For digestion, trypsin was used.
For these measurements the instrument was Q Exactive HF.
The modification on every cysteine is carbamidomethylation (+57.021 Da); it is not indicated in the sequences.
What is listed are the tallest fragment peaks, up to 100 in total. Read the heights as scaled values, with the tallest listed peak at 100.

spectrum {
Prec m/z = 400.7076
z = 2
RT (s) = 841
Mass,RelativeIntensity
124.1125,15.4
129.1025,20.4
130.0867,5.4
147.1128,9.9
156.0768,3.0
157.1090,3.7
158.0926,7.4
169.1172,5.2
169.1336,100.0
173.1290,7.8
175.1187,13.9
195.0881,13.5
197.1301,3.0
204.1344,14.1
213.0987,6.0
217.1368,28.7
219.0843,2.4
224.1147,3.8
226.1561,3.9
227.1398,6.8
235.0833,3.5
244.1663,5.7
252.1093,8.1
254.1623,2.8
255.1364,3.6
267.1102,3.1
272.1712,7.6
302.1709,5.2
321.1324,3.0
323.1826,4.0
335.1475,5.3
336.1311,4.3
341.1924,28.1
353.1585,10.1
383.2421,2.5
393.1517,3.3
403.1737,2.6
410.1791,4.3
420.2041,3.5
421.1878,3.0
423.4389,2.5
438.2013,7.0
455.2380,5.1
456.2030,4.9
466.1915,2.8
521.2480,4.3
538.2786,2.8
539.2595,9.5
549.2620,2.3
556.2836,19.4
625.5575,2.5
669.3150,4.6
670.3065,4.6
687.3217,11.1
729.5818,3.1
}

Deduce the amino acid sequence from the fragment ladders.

Neutral precursor mass: 799.401 Da, from m/z 400.7076 at charge 2+.

Reading the y ions from the C-terminus, with water plus a proton (19.018) as the start:
y1 147.1128: +128.0950 = K
y2 204.1344: +57.0216 = G
y3 341.1924: +137.0580 = H
y4 455.2380: +114.0456 = N
y5 556.2836: +101.0456 = T
y6 687.3217: +131.0381 = M
Step from the last y ion to MH+: 113.09 = L/I

The peptide matched here is LMTNHGK; its mass is calculated as 799.401 Da. The ladders do not distinguish L from I.

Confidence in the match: confident
Peak labels: y(1)-H2O 129.1025 | y(1)-NH3 130.0867 | y(1) 147.1128 | y(2) 204.1344 | a(2) 217.1368 | y(3)-H2O 323.1826 | internal TNH-H2O 335.1475 | y(3) 341.1924 | internal TNH 353.1585 | internal TNHG 410.1791 | y(4) 455.2380 | y(5)-H2O 538.2786 | y(5)-NH3 539.2595 | y(5) 556.2836 | y(6)-H2O 669.3150 | y(6) 687.3217